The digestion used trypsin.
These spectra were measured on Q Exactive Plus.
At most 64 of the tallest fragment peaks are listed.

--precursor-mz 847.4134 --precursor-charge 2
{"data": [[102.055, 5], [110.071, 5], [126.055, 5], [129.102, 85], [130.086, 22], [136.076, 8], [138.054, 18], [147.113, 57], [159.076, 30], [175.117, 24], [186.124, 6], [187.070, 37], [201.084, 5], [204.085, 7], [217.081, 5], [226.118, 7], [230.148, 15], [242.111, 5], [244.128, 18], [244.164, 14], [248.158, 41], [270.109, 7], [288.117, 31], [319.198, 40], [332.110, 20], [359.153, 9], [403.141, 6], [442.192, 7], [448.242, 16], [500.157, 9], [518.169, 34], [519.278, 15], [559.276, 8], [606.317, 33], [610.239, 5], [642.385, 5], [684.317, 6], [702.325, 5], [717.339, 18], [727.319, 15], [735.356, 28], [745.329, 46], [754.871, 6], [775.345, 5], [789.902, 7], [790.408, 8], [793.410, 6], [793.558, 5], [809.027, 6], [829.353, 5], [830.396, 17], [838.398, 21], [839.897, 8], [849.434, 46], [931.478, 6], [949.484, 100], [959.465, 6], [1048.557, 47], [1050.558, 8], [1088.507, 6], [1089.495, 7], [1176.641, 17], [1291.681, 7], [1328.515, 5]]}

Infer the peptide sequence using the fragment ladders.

Converting the precursor at m/z 847.4134 (2+) to neutral mass gives 1692.812 Da.

Here is the y series, read from the C-terminus and starting from water plus a proton (19.018):
y1 147.113: +128.095 = K
y2 248.158: +101.045 = T
y3 319.198: +71.040 = A
y4 448.242: +129.044 = E
y5 519.278: +71.036 = A
y6 606.317: +87.039 = S
y7 735.356: +129.039 = E
y9 949.484: +214.128 = a gap that fits L/I + T (order open)
y10 1048.557: +99.073 = V
y11 1176.641: +128.084 = K
y12 1291.681: +115.040 = D
Final y -> MH+: 402.14 = unidentified residues

Stepping through the b ions from the N-terminus, beginning from a proton (1.007):
b? 187.070: +186.063 = a gap that fits W, or A + D, or E + G (order open)
b? 288.117: +101.047 = T
b? 403.141: +115.024 = D
b? 518.169: +115.028 = D
b? 745.329: +227.160 = a gap that fits K + V (order open)
b? 959.465: +214.136 = a gap that fits L/I + T (order open)
b? 1088.507: +129.042 = E

Together the steps give {186.063}TDDKV{214.136}ESAEATK, with each open stretch written as its mass.

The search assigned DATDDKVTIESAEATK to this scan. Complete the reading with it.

DA weighs 186.064, for the gap of 186.063.
TI weighs 214.132, for the gap of 214.136.
The whole peptide comes to 1692.805 Da, against 1692.812 measured.

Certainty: 99%
Peaks accounted for:
* 102.055 = imm. E
* 129.102 = y1-H2O
* 130.086 = y1-NH3
* 147.113 = y1
* 159.076 = a2
* 187.070 = b2
* 217.081 = internal-TD
* 230.148 = y2-H2O
* 244.128 = internal-DK
* 248.158 = y2
* 270.109 = b3-H2O
* 288.117 = b3
* 319.198 = y3
* 332.110 = internal-TDD
* 403.141 = b4
* 448.242 = y4
* 500.157 = b5-H2O
* 518.169 = b5
* 519.278 = y5
* 606.317 = y6
* 717.339 = y7-H2O
* 727.319 = b7-H2O
* 735.356 = y7
* 745.329 = b7
* 789.902 = y15^2+
* 790.408 = y15^2+ iso1
* 829.353 = b8-NH3
* 838.398 = prec-H2O^2+
* 931.478 = y9-H2O
* 949.484 = y9
* 959.465 = b9
* 1048.557 = y10
* 1088.507 = b10
* 1176.641 = y11
* 1291.681 = y12